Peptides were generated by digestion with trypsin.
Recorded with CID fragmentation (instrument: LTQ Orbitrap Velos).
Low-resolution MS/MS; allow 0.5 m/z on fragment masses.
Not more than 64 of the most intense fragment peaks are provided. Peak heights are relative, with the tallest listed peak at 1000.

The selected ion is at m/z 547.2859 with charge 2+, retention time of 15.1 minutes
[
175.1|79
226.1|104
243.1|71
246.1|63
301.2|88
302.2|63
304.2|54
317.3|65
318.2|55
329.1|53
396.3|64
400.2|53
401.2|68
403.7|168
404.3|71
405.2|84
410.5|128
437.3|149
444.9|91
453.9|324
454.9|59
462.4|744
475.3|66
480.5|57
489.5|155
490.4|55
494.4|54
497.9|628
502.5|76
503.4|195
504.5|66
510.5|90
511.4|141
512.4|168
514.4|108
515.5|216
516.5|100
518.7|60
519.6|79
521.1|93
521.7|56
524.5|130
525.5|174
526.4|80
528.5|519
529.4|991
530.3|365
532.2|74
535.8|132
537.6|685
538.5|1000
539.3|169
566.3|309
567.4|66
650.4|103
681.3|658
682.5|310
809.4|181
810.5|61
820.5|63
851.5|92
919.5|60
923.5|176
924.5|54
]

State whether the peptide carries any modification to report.
Nope.

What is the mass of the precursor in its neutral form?
It comes to 1092.557 Da, via (m/z − 1.00728) × 2.

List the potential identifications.
VANKDEYVR, 99%

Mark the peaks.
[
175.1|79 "y1"
226.1|104 "unassigned"
243.1|71 "unassigned"
246.1|63 "unassigned"
301.2|88 "unassigned"
302.2|63 "unassigned"
304.2|54 "unassigned"
317.3|65 "unassigned"
318.2|55 "unassigned"
329.1|53 "unassigned"
396.3|64 "b4-NH3"
400.2|53 "unassigned"
401.2|68 "unassigned"
403.7|168 "unassigned"
404.3|71 "unassigned"
405.2|84 "y6++"
410.5|128 "unassigned"
437.3|149 "y3"
444.9|91 "unassigned"
453.9|324 "unassigned"
454.9|59 "unassigned"
462.4|744 "y7++"
475.3|66 "unassigned"
480.5|57 "unassigned"
489.5|155 "unassigned"
490.4|55 "unassigned"
494.4|54 "unassigned"
497.9|628 "y8++"
502.5|76 "unassigned"
503.4|195 "unassigned"
504.5|66 "unassigned"
510.5|90 "unassigned"
511.4|141 "unassigned"
512.4|168 "unassigned"
514.4|108 "unassigned"
515.5|216 "unassigned"
516.5|100 "unassigned"
518.7|60 "unassigned"
519.6|79 "unassigned"
521.1|93 "unassigned"
521.7|56 "unassigned"
524.5|130 "unassigned"
525.5|174 "unassigned"
526.4|80 "unassigned"
528.5|519 "unassigned"
529.4|991 "unassigned"
530.3|365 "unassigned"
532.2|74 "unassigned"
535.8|132 "unassigned"
537.6|685 "unassigned"
538.5|1000 "p-H2O++"
539.3|169 "unassigned"
566.3|309 "y4"
567.4|66 "y4 13C"
650.4|103 "unassigned"
681.3|658 "y5"
682.5|310 "y5 13C"
809.4|181 "y6"
810.5|61 "y6 13C"
820.5|63 "b7"
851.5|92 "unassigned"
919.5|60 "b8"
923.5|176 "y7"
924.5|54 "y7 13C"
]

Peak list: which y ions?
y1, y3, y4, y5, y6, y7 and y8.

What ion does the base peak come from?
m/z 538.5 = p-H2O++; the whole peptide after loss of water.

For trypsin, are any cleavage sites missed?
The missed-cleavage count is 1, with no cut after K4.